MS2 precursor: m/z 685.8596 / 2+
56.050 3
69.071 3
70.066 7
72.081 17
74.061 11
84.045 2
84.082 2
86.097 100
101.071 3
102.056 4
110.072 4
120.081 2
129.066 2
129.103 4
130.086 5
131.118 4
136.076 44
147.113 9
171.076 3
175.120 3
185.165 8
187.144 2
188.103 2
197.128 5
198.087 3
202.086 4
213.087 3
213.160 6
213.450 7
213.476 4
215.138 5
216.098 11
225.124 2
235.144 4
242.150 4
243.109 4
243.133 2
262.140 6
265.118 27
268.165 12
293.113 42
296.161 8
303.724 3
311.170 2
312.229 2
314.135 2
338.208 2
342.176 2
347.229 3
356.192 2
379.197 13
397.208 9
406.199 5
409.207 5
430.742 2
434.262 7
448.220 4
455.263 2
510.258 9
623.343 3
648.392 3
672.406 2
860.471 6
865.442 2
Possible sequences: {"(pyro)-QAITNPDTISSIK": "very high, 99%"}
Modifications: cyclisation to pyroglutamate on the N-terminus | Molecular formula: C59H99N15O22 | Calculated monoisotopic mass: 1369.7089 Da | Error: -3.1 ppm | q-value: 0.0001 | From protein: Chaperone protein DnaK (dnaK, A0ABN9YJH5) | Position in protein: 56-68 | Observed mass: 1369.705 Da | Order not fixed by the main ion series: Q1-I3, P6-D7, T8-I9, S11-I12
Peak labels:
| m/z | ion |
|---|---|
| 70.066 | imm(P) |
| 74.061 | imm(T) |
| 84.045 | a1 |
| 84.082 | imm(K-NH3) |
| 86.097 | imm(L/I) |
| 101.071 | imm(Q) |
| 129.103 | y1-H2O |
| 130.086 | y1-NH3 |
| 147.113 | y1 |
| 268.165 | a3 |
| 296.161 | b3 |
| 314.135 | internal-PDT |
| 347.229 | y3 |
| 379.197 | b4-H2O |
| 397.208 | b4 |
| 430.742 | y8^2+ |
| 434.262 | y4 |
| 648.392 | y6 |
| 860.471 | y8 |

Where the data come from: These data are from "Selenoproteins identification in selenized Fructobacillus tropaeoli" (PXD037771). This one is from Fructobacillus tropaeoli. Conditions of this sample: strain: CRL 2034; material: cell-free extract; medium: MRSf; time: 24 h growth; extract: size-exclusion chromatography selenium peak fraction, trypsin digest. Proteins were cut into peptides with trypsin. Instrument used: Q Exactive HF. Fragmentation used: HCD.